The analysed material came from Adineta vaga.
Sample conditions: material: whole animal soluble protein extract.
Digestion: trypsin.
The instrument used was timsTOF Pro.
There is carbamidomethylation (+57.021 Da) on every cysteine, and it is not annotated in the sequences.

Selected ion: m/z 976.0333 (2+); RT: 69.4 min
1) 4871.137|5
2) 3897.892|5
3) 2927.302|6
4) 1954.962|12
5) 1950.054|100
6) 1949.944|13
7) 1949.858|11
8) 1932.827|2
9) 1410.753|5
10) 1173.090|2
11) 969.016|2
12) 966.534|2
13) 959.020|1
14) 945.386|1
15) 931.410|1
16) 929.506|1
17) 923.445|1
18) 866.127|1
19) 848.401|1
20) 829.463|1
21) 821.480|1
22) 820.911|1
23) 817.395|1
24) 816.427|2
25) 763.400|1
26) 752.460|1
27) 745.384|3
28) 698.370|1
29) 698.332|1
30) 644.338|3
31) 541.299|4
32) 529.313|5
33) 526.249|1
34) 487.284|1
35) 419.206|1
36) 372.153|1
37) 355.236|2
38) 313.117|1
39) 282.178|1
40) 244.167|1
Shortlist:
#1 LQLADPALEALATDPEKR: 90%
Mods: none
Formula: C85H143N23O29
Observed mass: 1950.052 Da
Fragment matches: y4 at 529.313 | y5 +D at 644.338 | y6 +T at 745.384 | y7 +A at 816.427 | y8 +L at 929.506 | y13 at 1410.753 | y14(2+) +D at 763.400 | b3 +LQL at 355.236 | b5 +AD at 541.299